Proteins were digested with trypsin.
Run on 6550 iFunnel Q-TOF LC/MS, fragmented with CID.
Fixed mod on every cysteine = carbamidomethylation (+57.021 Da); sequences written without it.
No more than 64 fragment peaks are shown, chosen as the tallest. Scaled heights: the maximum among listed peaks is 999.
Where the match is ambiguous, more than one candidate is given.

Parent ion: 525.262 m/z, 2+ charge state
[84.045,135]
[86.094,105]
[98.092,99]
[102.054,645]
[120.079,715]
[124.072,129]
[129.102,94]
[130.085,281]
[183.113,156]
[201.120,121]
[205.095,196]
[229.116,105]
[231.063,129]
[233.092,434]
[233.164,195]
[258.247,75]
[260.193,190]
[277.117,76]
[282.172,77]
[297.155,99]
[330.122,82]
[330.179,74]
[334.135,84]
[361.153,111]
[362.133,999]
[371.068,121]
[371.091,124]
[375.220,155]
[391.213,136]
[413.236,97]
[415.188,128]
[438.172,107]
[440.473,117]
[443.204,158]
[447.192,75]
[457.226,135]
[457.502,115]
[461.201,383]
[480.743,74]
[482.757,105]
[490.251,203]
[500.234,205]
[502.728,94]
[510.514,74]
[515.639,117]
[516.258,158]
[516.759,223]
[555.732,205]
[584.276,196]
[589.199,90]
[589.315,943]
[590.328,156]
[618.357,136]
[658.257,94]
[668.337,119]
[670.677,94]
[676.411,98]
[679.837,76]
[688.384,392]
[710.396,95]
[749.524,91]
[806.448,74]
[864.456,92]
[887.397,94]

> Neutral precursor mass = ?
Mass (neutral) 1048.509 Da, computed as (m/z − 1.00728) × 2.

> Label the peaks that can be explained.
| m/z | ion |
|---|---|
| 84.05 | imm(E-H2O) |
| 86.09 | imm(L/I) |
| 102.05 | imm(E) |
| 120.08 | imm(F) |
| 129.10 | y1-H2O |
| 130.09 | y1-NH3 |
| 201.12 | internal EV-CO |
| 205.10 | a2 |
| 229.12 | internal EV |
| 233.09 | b2 |
| 260.19 | y2 |
| 277.12 | internal FE |
| 334.14 | a3 |
| 362.13 | b3 |
| 375.22 | y3 |
| 461.20 | b4 |
| 482.76 | y8++ |
| 490.25 | y4 |
| 516.26 | prec-H2O++ |
| 589.32 | y5 |
| 688.38 | y6 |

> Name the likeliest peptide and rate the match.
[+27.9949]-GFEVVDDIK
Assignment confidence: highly likely, 90%

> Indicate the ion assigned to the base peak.
Ion: b3. m/z: 362.133. Corresponds to the first 3 residues (GFE), charge 1+.

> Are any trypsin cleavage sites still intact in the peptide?
None present.

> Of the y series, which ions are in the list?
y2, y3, y4, y5, y6 and y8.